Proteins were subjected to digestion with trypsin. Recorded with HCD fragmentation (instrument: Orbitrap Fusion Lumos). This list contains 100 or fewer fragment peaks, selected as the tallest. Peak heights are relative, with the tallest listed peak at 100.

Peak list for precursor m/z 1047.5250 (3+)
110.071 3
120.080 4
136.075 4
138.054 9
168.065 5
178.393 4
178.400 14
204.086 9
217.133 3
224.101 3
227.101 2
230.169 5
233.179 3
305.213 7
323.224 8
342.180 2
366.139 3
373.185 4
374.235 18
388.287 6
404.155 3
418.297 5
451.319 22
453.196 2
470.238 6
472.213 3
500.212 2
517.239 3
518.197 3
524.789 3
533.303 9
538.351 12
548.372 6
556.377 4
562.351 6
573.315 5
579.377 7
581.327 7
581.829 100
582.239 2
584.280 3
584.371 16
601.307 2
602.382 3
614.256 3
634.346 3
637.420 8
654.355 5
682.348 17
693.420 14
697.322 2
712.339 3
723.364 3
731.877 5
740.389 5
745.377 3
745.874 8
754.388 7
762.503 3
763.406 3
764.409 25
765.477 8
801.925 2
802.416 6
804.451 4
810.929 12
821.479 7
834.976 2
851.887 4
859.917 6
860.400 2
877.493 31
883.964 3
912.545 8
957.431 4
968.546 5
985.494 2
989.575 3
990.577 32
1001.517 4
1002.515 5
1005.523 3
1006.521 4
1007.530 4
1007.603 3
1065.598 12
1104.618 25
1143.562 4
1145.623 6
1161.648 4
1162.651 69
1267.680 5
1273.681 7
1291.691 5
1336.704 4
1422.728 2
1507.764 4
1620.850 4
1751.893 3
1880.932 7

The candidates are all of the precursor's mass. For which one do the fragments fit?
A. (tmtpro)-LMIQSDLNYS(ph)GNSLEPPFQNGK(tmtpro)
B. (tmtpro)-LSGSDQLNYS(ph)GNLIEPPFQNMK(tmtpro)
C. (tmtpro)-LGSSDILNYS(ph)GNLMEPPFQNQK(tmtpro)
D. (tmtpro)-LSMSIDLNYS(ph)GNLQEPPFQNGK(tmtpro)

C, (tmtpro)-LGSSDILNYS(ph)GNLMEPPFQNQK(tmtpro). Matching b and y ions: 2 for A, 4 for B, 18 for C and 2 for D.

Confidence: very strong
Interpreted peaks: Imm-F at 120.080 | Imm-Y at 136.075 | internal-EP at 227.101 | whole tag at 305.213 | internal-PPF at 342.180 | internal-PFQ at 373.185 | b1 at 418.297 | y1 at 451.319 | internal-PPFQ at 470.238 | y6-NH3^2 at 524.789 | y6^2 at 533.303 | b3 at 562.351 | y7-NH3^2 at 573.315 | y2 at 579.377 | y7^2 at 581.829 | internal-PPFQN at 584.280 | y3 at 693.420 | internal-PPFQNQ at 712.339 | b5 at 764.409 | y4-NH3 at 804.451 | y4 at 821.479 | b6 at 877.493 | y5 at 968.546 | b7 at 990.577 | y6 at 1065.598 | b8 at 1104.618 | y7-NH3 at 1145.623 | y7 at 1162.651 | b9 at 1267.680 | y8-H2O at 1273.681 | y8 at 1291.691 | b10-H3PO4 at 1336.704 | y9 at 1422.728 | b12-H3PO4 at 1507.764 | b13-H3PO4 at 1620.850 | b14-H3PO4 at 1751.893 | b15-H3PO4 at 1880.932